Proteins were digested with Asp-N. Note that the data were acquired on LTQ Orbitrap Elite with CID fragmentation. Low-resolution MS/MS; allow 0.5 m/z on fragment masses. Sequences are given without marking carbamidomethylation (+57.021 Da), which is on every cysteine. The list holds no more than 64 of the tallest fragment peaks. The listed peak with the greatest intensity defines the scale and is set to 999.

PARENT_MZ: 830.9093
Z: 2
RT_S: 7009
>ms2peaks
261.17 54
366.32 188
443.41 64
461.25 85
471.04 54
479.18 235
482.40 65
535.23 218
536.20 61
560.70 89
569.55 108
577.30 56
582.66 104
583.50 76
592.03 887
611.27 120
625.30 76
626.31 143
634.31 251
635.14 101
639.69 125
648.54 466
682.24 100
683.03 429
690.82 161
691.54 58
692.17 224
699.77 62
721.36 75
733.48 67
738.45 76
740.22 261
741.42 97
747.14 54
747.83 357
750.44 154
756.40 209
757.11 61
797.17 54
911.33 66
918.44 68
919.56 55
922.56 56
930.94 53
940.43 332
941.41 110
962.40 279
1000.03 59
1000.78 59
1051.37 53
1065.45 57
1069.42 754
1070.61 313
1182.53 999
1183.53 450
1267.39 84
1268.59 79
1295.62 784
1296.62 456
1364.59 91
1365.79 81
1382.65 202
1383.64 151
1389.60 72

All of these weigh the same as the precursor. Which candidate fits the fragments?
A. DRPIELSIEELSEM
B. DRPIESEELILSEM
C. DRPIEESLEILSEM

DRPIEESLEILSEM, option C. Matched b and y ion counts: 12 for A, 14 for B and 18 for C.

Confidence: near certain
Assigned peaks: {"479.18": "y4", "721.36": "y6", "1389.60": "y12", "482.40": "b4", "611.27": "b5", "740.22": "b6", "940.43": "b8", "1069.42": "b9", "535.23": "b9++", "1182.53": "b10", "1295.62": "b11", "648.54": "b11++", "1382.65": "b12", "756.40": "b13++", "261.17": "y2-H2O", "1051.37": "b9-H2O", "1364.59": "b12-H2O", "941.41": "b8 isotope", "1070.61": "b9 isotope", "1183.53": "b10 isotope", "1296.62": "b11 isotope", "1365.79": "b12-H2O isotope", "1383.64": "b12 isotope"}